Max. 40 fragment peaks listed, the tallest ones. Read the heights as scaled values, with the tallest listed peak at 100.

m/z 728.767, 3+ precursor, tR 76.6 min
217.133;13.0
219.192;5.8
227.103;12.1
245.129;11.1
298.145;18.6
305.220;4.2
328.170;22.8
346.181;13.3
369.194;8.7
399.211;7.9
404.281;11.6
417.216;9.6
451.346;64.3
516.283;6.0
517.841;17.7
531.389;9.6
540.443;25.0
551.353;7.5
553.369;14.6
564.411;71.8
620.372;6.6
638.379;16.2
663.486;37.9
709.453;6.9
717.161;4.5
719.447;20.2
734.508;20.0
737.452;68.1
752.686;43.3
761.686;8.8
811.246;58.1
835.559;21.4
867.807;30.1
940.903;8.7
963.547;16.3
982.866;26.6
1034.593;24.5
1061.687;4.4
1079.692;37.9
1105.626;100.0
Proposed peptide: (itraq8)-VFSVPEAAPFTAVLK(itraq8)
Match confidence: 99%
PTMs: an iTRAQ 8-plex tag on the N-terminus and an iTRAQ 8-plex tag on K15
Elemental formula: C90[13C]14H166N22[15N]2O26
Bond coverage: 11 of 14
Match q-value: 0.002
Precursor neutral mass: 2183.279 Da
Peak annotations:
217.133;13.0 internal PF-CO
219.192;5.8 unassigned
227.103;12.1 internal PE
245.129;11.1 internal PF
298.145;18.6 internal PEA
305.220;4.2 unassigned
328.170;22.8 internal PFT-H2O
346.181;13.3 internal PFT
369.194;8.7 unassigned
399.211;7.9 unassigned
404.281;11.6 b1
417.216;9.6 internal APFT
451.346;64.3 unassigned
516.283;6.0 internal PFTAV
517.841;17.7 unassigned
531.389;9.6 unassigned
540.443;25.0 unassigned
551.353;7.5 b2
553.369;14.6 unassigned
564.411;71.8 y2
620.372;6.6 b3-H2O
638.379;16.2 b3
663.486;37.9 y3
709.453;6.9 a4
717.161;4.5 unassigned
719.447;20.2 b4-H2O
734.508;20.0 y4
737.452;68.1 b4
752.686;43.3 unassigned
761.686;8.8 unassigned
811.246;58.1 unassigned
835.559;21.4 y5
867.807;30.1 unassigned
940.903;8.7 unassigned
963.547;16.3 b6
982.866;26.6 unassigned
1034.593;24.5 b7
1061.687;4.4 y7-H2O
1079.692;37.9 y7
1105.626;100.0 b8

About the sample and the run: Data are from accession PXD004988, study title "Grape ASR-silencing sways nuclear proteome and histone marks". Sample origin: Vitis vinifera. The study examines how RNAi knockdown of the grape ASR gene VvMSA affects the nuclear proteome of embryogenic cells. Nuclear proteins from wild-type and VvMSA-RNAi cells, four biological replicates each, were split into three sequential extraction fractions. Each fraction set was compared by iTRAQ 8-plex after SCX peptide fractionation. The sample: strain: 41B embryogenic cell line; material: nuclei of embryogenic suspension cells; medium: half-strength MS medium with glycerol, maltose and naphthoxyacetic acid; extract: NaCl fraction (nucleosolic proteins); itraq mix: wild type (4 channels) and VvMSA-RNAi (4 channels). Digest: trypsin. MS used: LTQ Orbitrap Velos.